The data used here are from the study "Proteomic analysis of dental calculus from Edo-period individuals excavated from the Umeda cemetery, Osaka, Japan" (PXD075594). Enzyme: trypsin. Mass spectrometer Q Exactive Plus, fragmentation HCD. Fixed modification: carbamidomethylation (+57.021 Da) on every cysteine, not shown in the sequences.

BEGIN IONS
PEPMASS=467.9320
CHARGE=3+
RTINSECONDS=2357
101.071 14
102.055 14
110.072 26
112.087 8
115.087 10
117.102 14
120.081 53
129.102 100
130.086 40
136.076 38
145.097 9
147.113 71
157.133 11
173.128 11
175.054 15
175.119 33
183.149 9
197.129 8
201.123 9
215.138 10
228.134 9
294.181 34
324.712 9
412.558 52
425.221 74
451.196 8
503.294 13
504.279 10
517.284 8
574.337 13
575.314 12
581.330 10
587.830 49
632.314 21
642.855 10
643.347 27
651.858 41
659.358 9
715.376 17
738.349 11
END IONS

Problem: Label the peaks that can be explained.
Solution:
175.119	y1+
503.294	y4+
574.337	y5+
587.830	y10++
651.858	y11++
228.134	b2+
715.376	b6+
642.855	y11-H2O++
643.347	y11-NH3++
101.071	Q immonium
112.087	R-NH3 immonium

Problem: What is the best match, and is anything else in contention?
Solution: VQTRTQ[Deamidated]IASLQR 0.95

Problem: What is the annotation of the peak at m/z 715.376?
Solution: m/z 715.376 represents b6+, namely the first 6 residues (VQTRTQ), charge 1+.

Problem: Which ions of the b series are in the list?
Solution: b2 and b6.